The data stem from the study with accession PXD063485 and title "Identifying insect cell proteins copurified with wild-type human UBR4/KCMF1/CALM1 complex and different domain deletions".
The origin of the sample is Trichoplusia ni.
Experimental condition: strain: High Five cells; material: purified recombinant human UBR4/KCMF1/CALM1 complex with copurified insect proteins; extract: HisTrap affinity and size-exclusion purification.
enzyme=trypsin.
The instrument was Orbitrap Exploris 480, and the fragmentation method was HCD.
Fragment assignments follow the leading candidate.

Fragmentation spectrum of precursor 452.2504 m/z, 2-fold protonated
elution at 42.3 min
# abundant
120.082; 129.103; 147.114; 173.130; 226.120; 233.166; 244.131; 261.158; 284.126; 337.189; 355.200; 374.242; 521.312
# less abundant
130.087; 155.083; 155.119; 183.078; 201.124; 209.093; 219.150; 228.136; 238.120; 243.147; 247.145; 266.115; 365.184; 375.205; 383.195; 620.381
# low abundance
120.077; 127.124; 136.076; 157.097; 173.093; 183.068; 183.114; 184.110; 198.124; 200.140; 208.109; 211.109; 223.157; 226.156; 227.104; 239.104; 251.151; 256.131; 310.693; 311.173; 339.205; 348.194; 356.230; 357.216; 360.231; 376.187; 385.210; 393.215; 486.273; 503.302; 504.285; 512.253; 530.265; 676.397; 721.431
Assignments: 147.114 = y1; 261.158 = y2; 374.242 = y3; 521.312 = y4; 620.381 = y5; 310.693 = y5 2+; 721.431 = y6; 183.078 = b2; 284.126 = b3; 383.195 = b4; 530.265 = b5; 129.103 = y1-H2O; 130.087 = y1-NH3; 243.147 = y2-H2O; 244.131 = y2-NH3; 356.230 = y3-H2O; 357.216 = y3-NH3; 503.302 = y4-H2O; 504.285 = y4-NH3; 266.115 = b3-H2O; 365.184 = b4-H2O; 512.253 = b5-H2O; 155.083 = a2; 256.131 = a3; 355.200 = a4; 173.093 = AT internal; 173.130 = TV-CO internal; 183.114 = TV-H2O internal; 200.140 = LN-CO internal; 201.124 = TV internal; 219.150 = VF-CO internal; 228.136 = LN internal; 247.145 = VF internal; 348.194 = TVF internal; 360.231 = VFL internal; 375.205 = FLN internal; 120.082 = imm(F)
Best candidate: (pyro)-QATVFLNK [0.99]
Modified residues: cyclisation to pyroglutamate on the N-terminus
Molecular formula: C42H66N10O12
Calculated monoisotopic mass: 902.4862 Da
Precursor mass error: +0.1 ppm
Cleavages seen: 6 of 7
Protein match: Small ribosomal subunit protein uS17 (LOC113499276, A0A7E5W5J4)
Protein positions: 12-19